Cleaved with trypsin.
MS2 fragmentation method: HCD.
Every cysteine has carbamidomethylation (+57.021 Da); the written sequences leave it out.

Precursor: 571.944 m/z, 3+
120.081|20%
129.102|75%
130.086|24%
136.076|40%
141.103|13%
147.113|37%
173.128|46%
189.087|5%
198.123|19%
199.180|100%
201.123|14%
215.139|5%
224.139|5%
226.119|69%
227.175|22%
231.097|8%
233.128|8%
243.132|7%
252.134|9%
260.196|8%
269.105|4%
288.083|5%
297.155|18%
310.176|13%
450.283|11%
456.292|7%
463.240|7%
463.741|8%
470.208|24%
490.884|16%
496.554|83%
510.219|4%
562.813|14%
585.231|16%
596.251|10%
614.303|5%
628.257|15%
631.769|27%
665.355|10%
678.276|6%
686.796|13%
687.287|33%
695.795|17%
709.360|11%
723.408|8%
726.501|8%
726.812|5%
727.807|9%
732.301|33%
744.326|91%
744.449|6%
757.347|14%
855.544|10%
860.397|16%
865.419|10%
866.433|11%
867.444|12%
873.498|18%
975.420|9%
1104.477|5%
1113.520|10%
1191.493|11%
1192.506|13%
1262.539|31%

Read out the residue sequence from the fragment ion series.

The precursor, m/z 571.944 with charge state 3+, has neutral mass 1712.810 Da.

y series, read from the C-terminus, beginning at water plus a proton (19.018):
y1 147.113: +128.095 = K
y2 310.176: +163.063 = Y
y3 470.208: +160.032 = C(+57.02)
y4 585.231: +115.023 = D
y5 732.301: +147.070 = F
y6 860.397: +128.096 = K
y7 975.420: +115.023 = D
y8 1104.477: +129.057 = E
y9 1191.493: +87.016 = S
y10 1262.539: +71.046 = A
How far from the last y ion to MH+? 451.28 = residues left unassigned

Reading, N- to C-terminus: <451.28>ASEDKFDCYK (unresolved stretches are given as masses).

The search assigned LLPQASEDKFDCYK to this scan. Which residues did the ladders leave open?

Gap 451.28 -> LLPQ (451.279)
Peptide mass: 1712.808 Da (calculated).

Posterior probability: 0.99
Marked peaks: a2+ (199.180); y12++ (744.326); y12+++ (496.554); y1-H2O+ (129.102); int(PQ) (226.119); immonium Y (136.076); y1+ (147.113); y11-NH3++ (687.287); y5+ (732.301); y10+ (1262.539); y10++ (631.769); y1-NH3+ (130.086); y3+ (470.208); b2+ (227.175); immonium F (120.081); int(PQ-CO) (198.123); int(PQA) (297.155); y11++ (695.795); y6+ (860.397); y4+ (585.231); int(PQASED) (628.257); y11-H2O++ (686.796); y9+ isotope (1192.506); y2+ (310.176); y9+ (1191.493); y9++ (596.251); y7+ (975.420); y8+ (1104.477); b11-NH3++ (614.303)